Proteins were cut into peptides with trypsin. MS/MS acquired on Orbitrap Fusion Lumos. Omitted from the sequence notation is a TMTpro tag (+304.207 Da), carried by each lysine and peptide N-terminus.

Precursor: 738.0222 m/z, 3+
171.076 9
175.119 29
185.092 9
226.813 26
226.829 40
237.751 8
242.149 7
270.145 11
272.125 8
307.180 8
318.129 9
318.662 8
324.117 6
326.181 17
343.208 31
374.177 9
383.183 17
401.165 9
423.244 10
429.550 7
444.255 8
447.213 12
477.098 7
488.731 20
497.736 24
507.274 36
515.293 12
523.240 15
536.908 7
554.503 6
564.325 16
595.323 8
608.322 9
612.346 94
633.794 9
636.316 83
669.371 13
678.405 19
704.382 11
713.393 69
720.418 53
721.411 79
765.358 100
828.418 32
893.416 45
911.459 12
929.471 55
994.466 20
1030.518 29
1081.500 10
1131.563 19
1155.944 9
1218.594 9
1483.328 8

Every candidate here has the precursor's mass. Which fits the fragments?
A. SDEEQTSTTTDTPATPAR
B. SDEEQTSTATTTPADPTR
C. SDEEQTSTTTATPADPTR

(A)
Matches (b and y ions) = 17 for A, 10 for B and 12 for C.

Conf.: firm
Fragment annotation: 765.358 is b4, 612.346 is y6, 636.316 is b3, 713.393 is y7, 929.471 is y9, 893.416 is b5, 507.274 is b2, 828.418 is y8, 343.208 is y3, 1030.518 is y10, 175.119 is y1, 994.466 is b6, 1131.563 is y11, 326.181 is y3-NH3, 911.459 is y9-H2O, 515.293 is y5, 270.145 is internal TPA, 1081.500 is b7, 318.129 is internal TTD, 1218.594 is y12, 608.322 is a3, 444.255 is y4, 595.323 is y6-NH3